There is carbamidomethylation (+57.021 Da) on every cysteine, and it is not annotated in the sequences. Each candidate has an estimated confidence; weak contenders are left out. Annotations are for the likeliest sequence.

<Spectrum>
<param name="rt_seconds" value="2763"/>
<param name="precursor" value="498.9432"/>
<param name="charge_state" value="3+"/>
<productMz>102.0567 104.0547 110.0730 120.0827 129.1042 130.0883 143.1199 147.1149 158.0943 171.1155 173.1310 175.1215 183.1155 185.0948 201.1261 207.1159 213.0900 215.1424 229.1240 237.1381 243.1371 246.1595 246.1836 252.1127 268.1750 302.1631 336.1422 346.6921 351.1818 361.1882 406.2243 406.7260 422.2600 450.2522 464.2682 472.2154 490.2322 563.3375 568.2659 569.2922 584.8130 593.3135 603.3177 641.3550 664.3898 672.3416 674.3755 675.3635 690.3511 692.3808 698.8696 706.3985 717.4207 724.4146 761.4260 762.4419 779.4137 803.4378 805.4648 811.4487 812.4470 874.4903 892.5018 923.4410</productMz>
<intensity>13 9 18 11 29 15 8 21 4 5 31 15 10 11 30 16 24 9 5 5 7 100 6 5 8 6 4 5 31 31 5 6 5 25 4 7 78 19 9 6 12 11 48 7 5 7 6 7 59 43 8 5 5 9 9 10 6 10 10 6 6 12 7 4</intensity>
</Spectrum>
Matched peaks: 175.1215 (y1 +R); 246.1595 (y2 +A); 361.1882 (y3 +D); 490.2322 (y4 +E); 603.3177 (y5 +L); 302.1631 (y5^2); 690.3511 (y6 +S); 803.4378 (y7 +L); 641.3550 (y11^2); 351.1818 (b3 +VNH); 450.2522 (b4 +V); 563.3375 (b5 +L); 692.3808 (b6 +E); 346.6921 (b6^2); 805.4648 (b7 +L); 892.5018 (b8 +S); 158.0943 (y1-NH3); 672.3416 (y6-H2O); 674.3755 (b6-H2O); 874.4903 (b8-H2O); 422.2600 (a4); 664.3898 (a6); 173.1310 (int LS-CO); 183.1155 (int LS-H2O); 201.1261 (int LS); 215.1424 (int LE-CO); 237.1381 (int HV); 243.1371 (int LE); 252.1127 (int NH); 464.2682 (int NHVL); 102.0567 (imm(E)); 110.0730 (imm(H))
Peptide: VNHVLELSLEDAR (almost certain, 99%)
Calculated monoisotopic mass: 1493.7838 Da
Mass error: +16.0 ppm
Share of listed intensity explained: 69%
Bond coverage: 11 of 12
Taxon: Carnobacterium maltaromaticum
Neutral mass: 1493.808 Da
Stretches of unproven order: V1-N2

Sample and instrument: The sample: material: bacterial cells; medium: meat simulation medium; time: exponential growth phase. Digestion enzyme: trypsin. The fragmentation method was HCD, and the measurements were made on Q Exactive HF-X.